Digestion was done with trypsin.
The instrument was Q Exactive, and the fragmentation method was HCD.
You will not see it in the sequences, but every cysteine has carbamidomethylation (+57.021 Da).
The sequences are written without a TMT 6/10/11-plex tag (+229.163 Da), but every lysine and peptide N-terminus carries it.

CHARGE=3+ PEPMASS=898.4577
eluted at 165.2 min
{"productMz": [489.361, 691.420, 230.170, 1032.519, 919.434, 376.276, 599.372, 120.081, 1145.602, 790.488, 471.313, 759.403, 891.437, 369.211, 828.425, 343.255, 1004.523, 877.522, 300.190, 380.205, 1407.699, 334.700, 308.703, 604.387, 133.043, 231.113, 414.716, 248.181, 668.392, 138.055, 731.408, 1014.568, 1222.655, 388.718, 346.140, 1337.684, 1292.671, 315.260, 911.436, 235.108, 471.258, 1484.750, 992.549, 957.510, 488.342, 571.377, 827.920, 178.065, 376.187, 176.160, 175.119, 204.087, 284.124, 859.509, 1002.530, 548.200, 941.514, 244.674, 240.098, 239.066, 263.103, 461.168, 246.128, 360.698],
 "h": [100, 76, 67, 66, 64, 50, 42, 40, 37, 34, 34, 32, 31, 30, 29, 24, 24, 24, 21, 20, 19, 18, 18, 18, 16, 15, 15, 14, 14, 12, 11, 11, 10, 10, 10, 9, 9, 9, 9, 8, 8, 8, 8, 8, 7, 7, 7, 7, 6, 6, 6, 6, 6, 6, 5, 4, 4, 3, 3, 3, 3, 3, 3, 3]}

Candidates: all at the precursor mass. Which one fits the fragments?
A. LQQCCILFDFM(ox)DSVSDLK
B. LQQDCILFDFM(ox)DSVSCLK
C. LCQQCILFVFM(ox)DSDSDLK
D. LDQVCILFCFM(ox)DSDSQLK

A fits best.

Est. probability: 0.90
Peak annotations:
immonium F	120.081
immonium C(cam)	133.043
tag ion	230.170
internal FD-CO	235.108
internal FD	263.103
a1	315.260
b1	343.255
internal LFD	376.187
y1	376.276
b2	471.313
y2	489.361
a3	571.377
b3	599.372
y3	604.387
y4	691.420
a4	731.408
b4	759.403
y5	790.488
y6-H2O	859.509
y6	877.522
a5	891.437
b5	919.434
y7	992.549
a6	1004.523
b6	1032.519
b7	1145.602
y9-CH4SO	1222.655
b8	1292.671
y10-CH4SO	1337.684
b9	1407.699
y11-CH4SO	1484.750